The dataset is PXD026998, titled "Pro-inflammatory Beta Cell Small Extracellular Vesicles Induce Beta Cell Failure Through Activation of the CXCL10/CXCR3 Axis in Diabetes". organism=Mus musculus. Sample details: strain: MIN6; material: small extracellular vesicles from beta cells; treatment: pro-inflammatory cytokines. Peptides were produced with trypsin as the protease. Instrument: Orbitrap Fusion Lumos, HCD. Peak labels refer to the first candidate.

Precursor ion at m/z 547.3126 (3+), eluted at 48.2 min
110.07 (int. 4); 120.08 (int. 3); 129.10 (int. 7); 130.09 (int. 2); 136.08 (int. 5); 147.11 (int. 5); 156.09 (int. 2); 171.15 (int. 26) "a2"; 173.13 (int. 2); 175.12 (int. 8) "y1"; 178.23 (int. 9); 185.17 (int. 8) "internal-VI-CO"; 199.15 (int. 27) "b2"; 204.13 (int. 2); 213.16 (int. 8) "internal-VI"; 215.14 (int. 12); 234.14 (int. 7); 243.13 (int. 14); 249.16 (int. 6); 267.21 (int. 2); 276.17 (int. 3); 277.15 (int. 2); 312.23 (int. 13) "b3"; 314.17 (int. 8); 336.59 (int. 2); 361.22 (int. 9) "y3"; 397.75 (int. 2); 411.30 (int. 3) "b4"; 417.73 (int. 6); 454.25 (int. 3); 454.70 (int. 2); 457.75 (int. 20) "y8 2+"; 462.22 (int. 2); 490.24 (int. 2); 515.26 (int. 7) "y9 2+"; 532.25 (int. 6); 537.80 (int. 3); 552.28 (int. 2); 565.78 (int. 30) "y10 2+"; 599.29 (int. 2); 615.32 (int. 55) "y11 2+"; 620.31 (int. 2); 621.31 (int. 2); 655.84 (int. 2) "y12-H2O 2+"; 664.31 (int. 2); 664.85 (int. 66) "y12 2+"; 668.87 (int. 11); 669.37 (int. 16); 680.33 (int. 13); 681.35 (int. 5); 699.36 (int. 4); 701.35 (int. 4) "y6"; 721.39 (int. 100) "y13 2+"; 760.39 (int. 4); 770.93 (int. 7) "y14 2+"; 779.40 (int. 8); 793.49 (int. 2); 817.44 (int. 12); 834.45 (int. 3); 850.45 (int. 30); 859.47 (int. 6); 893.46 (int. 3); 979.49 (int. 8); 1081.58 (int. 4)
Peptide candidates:
1. VVIVVTDGRPQDSVR (99%)
Molecular formula: C70H122N22O23
Share of listed intensity explained: 60%
Source protein: Matrilin-1 (Matn1, P51942)
Location: 152-166
Measured neutral mass: 1638.916 Da